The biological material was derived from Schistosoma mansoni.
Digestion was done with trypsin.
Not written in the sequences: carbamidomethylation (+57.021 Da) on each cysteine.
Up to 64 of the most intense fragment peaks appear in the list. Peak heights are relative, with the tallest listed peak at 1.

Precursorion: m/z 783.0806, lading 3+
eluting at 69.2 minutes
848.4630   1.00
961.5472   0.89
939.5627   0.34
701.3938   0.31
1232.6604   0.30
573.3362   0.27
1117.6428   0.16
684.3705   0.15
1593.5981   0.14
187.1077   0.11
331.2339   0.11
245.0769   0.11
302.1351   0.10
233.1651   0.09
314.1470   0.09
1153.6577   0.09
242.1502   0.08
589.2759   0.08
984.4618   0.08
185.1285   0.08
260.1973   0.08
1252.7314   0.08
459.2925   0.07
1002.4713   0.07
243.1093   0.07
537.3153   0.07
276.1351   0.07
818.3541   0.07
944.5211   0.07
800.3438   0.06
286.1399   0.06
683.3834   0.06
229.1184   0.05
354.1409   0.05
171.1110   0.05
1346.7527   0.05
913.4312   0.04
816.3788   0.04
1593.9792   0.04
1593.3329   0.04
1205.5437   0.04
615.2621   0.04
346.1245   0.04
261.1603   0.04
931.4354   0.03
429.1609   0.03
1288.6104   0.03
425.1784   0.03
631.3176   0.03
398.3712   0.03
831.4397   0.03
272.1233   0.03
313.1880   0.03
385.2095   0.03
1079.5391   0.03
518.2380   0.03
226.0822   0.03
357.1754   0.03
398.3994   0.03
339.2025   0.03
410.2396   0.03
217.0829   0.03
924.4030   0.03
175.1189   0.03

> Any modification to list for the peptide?
No modifications to list.

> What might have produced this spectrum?
1. SVDETTQGLALDGVLFQNQALK: 90%

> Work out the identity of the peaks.
int(GL) (171.1110), int(LA) (185.1285), b2 (187.1077), int(DE-CO) (217.0829), int(LD) (229.1184), int(LF-CO) (233.1651), int(GLA) (242.1502), int(QN) (243.1093), int(DE) (245.0769), y2 (260.1973), int(LF) (261.1603), int(DGV) (272.1233), int(FQ) (276.1351), int(LDG) (286.1399), b3 (302.1351), int(QAL) (313.1880), int(NQA) (314.1470), y3 (331.2339), int(DET) (346.1245), int(ALDG) (357.1754), int(LDGV) (385.2095), y4 (459.2925), int(FQNQ) (518.2380), y5 (573.3362), b6-H2O (615.2621), y6-NH3 (684.3705), y6 (701.3938), b8-H2O (800.3438), b8 (818.3541), y7-NH3 (831.4397), y7 (848.4630), b9-H2O (913.4312), b9 (931.4354), y8-NH3 (944.5211), y8 (961.5472), b10-H2O (984.4618), b10 (1002.4713), y10 (1117.6428), y11 (1232.6604)

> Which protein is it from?
Splicing factor U2AF subunit (C4Q2F6), residues 247 to 268 (other genes whose proteins hold it: 1).

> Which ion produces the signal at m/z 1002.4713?
That peak, m/z 1002.4713, is b10: the first 10 residues (SVDETTQGLA), charge 1+.